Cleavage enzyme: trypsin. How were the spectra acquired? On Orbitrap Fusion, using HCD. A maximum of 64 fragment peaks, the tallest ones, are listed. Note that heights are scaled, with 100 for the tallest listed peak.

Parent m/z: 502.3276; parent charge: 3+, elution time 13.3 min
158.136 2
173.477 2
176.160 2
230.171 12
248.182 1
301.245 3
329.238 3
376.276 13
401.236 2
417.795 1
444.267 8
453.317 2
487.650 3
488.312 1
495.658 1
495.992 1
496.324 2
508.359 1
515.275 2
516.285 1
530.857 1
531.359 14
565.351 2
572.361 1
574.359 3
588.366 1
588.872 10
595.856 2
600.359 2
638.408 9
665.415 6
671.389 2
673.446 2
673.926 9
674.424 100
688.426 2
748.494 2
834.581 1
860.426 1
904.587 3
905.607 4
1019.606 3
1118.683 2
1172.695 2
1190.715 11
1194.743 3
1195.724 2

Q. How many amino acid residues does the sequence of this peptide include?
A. The peptide has 8 residues.

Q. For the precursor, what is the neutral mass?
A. By the relation M = (m/z − 1.00728) × 3, M is 1503.961 Da.

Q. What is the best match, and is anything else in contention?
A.
- [TMT6plex]-VDGVATK[TMT6plex]K[TMT6plex] | 98%

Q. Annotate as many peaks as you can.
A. 230.171: cleaved tag | 301.245: a1 | 329.238: b1 | 376.276: y1 | 417.795: y3++ | 444.267: b2 | 453.317: y4++ | 496.324: precursor-H2O+++ | 531.359: y6++ | 565.351: b7++ | 572.361: a4 | 588.872: y7++ | 600.359: b4 | 671.389: b5 | 834.581: y3 | 905.607: y4

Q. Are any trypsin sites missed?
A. 1: after K7.

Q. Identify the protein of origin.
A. Uncharacterized protein (CHLRE_10g459250v5, A8I0Y2), residues 33 to 40.

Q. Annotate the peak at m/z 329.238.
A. What appears at m/z 329.238 is b1, namely the first residue (V), charge 1+.

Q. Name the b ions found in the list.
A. b1, b2, b4, b5 and b7.